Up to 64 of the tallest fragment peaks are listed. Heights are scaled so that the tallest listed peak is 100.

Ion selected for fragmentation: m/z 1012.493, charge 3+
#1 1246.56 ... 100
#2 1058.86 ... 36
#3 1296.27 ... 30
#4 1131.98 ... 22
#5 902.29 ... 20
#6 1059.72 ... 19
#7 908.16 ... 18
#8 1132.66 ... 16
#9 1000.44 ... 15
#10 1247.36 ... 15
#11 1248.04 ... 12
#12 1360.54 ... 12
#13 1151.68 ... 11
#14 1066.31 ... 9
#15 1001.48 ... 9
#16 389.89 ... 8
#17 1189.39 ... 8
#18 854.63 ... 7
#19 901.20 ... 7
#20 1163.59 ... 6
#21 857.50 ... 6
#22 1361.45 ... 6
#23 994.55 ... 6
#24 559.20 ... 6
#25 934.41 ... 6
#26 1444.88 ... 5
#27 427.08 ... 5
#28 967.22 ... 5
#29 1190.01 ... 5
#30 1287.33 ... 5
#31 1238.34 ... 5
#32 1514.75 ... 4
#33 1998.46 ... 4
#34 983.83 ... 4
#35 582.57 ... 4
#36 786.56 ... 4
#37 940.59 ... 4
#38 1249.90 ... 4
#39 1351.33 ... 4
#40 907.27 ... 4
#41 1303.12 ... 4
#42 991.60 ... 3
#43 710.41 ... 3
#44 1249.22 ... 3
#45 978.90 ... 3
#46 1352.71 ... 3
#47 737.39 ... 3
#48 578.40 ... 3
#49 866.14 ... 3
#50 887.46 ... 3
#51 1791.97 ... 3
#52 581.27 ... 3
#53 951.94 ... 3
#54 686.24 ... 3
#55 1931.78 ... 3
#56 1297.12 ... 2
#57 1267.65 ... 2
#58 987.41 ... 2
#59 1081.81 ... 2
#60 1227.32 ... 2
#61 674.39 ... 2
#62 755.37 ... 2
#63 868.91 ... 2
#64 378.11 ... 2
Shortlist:
1) ESVEVNN(+0.98)FVPEYLTFDAEKLEGTFTR (prob. 0.20)
2) ESVEVN(+0.98)NFVPEYLTFDAEKLEGTFTR (prob. 0.10)
3) ESVEVNNFVPEYLTFDAEKLEGTFTR at M+1 (prob. 0.05)
4) other (prob. 0.65)
Precursor neutral mass: 3034.457 Da
Peak annotations, taking the likeliest candidate:
581.27  y5
710.41  y6
902.29  b8-H2O
940.59  y24+++
1000.44  y17-H2O++ or y17-NH3++
1058.86  y18++
1131.98  y19++
1151.68  y10
1163.59  b20++
1189.39  y20++
1246.56  y21++
1248.04  b22-NH3++ or b22-H2O++
1296.27  y22++
1360.54  y23++
1444.88  y25-H2O++
1514.75  y13

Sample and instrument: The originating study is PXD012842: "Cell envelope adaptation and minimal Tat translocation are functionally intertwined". organism=Bacillus subtilis subsp. subtilis. Proteolysis: trypsin. Instrument = LTQ Orbitrap; fragmentation = CID. Fragments were measured at unit resolution, so match them within 0.5 m/z.